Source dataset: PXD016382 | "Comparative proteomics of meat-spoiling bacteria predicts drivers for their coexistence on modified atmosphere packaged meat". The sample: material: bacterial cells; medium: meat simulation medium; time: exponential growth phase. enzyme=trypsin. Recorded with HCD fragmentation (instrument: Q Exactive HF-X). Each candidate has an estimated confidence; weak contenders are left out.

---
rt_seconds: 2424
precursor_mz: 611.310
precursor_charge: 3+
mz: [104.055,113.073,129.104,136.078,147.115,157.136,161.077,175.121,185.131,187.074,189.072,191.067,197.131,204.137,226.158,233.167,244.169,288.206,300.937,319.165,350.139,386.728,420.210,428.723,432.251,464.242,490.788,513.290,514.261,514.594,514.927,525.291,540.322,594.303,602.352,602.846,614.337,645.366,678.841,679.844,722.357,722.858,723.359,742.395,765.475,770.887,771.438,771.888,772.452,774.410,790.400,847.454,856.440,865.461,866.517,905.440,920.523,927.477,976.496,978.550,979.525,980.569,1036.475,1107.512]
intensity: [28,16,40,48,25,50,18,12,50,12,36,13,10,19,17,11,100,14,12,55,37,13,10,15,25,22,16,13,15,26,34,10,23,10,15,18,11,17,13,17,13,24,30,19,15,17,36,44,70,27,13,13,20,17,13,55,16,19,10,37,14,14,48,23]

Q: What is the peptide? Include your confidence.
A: ERINTQNAMENVIN[Deamidated]GK
Confidence in the match: 0.99
Competing matches: none

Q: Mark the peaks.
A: 319.165: y3; 129.104: y1-H2O; 104.055: imm(M); 774.410: y7; 432.251: y4; 147.115: y1; 464.242: b8++; 856.440: b7; 742.395: b6; 927.477: b8; 204.137: y2; 645.366: y6; 428.723: b7++; 513.290: b4; 614.337: b5; 976.496: y9; 420.210: b7-NH3++

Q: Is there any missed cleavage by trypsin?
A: Cleavage did not occur after R2; the total is 1.

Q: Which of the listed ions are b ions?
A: b4, b5, b6, b7 and b8.

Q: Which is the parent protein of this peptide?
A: Glycerol-3-phosphate ABC transporter, periplasmic glycerol-3-phosphate-binding protein (TC 3.A.1.1.3) (C122C_0020, A0ABM9V692, Leuconostoc gasicomitatum), residues 401 to 416 (not unique: other genes encoding it, 1).